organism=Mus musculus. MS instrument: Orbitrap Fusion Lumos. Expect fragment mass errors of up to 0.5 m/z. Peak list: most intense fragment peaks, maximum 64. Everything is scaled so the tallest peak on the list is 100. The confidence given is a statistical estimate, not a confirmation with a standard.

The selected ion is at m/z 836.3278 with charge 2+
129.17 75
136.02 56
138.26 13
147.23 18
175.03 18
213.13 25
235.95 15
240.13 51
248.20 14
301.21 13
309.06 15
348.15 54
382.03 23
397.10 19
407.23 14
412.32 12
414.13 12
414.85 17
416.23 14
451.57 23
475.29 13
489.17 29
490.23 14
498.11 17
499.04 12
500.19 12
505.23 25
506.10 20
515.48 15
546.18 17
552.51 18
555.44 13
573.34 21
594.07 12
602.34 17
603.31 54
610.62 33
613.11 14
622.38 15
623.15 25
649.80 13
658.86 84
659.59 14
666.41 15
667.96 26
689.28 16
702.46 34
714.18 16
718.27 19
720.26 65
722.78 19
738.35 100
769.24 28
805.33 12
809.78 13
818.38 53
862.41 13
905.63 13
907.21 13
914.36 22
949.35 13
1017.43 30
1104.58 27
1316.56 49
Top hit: EKPDS(ph)DDSDGENKR, 0.85; EKPDSDDS(ph)DGENKR, 0.10
Mods: phosphorylation on S5 | Molecular formula: C61H99N20O33P | Error: -0.6 ppm | Cleavages seen: 5 of 13 | Organism: Mus musculus | Residues whose order the peaks leave open: E1-D7, E11-K13
Annotation, taking the likeliest candidate: 175.03 [y1], 240.13 [b2-H2O], 546.18 [y4], 603.31 [y5], 610.62 [y11-H3PO4^2], 658.86 [y12-H3PO4^2], 718.27 [y6], 769.24 [b7-H3PO4], 805.33 [y7], 1017.43 [y9-H2O], 1104.58 [y10-H3PO4], 1316.56 [y12-H3PO4]